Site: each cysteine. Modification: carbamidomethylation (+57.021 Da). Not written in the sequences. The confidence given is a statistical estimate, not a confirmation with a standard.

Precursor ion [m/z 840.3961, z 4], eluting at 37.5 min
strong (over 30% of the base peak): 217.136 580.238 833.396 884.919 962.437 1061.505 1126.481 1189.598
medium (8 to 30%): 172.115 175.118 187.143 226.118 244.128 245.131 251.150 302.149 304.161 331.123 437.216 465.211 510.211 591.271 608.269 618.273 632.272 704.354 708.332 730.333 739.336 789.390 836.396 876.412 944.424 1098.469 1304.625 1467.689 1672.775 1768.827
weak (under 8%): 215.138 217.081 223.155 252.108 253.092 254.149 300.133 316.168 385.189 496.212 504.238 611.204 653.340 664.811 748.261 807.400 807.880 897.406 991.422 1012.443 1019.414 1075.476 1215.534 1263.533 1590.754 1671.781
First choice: MIASLHDEN[Deamidated]NHITIPGFYDKVEELSAEER - 75% or MIASLHDENN[Deamidated]HITIPGFYDKVEELSAEER - 20%
Protein's organism: Flavobacterium johnsoniae
Measured neutral mass: 3357.555 Da
Labelled peaks, assuming the first:
- y8, 962.437
- y9, 1061.505
- a2, 217.136
- y15^2, 884.919
- y7, 833.396
- b10, 1126.481
- internal-PGFYD, 580.238
- y10, 1189.598
- y15, 1768.827
- y5, 591.271
- y6, 704.354
- y11, 1304.625
- y2, 304.161
- b11^2, 632.272
- b2, 245.131
- internal-PGF, 302.149
- internal-PGFYDK, 708.332
- b13-H2O^2, 730.333
- y12, 1467.689
- y1, 175.118
- internal-IT-CO, 187.143
- internal-LH, 251.150
- b13^2, 739.336
- internal-PGFY, 465.211
- y8-H2O, 944.424
- y14^2, 836.396
- y15-NH3^2, 876.412
- internal-DK, 244.128
- y14 13C, 1672.775
- b9, 1012.443
- b11, 1263.533
- b4-H2O, 385.189
- y4, 504.238
- b3, 316.168
- b6, 653.340
- y14, 1671.781
- internal-HD, 253.092
- internal-NH, 252.108
- y13^2, 807.880
- b14, 1590.754
- internal-IT, 215.138
- b8, 897.406
- internal-LH-CO, 223.155

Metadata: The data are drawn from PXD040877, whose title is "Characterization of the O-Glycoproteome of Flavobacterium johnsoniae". Taxon: Flavobacterium johnsoniae UW101. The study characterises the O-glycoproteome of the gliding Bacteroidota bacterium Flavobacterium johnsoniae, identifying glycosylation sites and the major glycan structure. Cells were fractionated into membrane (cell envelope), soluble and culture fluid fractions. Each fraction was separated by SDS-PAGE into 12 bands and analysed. Sample details: strain: UW101; material: soluble fraction; extract: SDS-PAGE gel bands, trypsin digest. Protein digestion was performed with trypsin. The mass spectrometer used for acquisition was Orbitrap Fusion Lumos.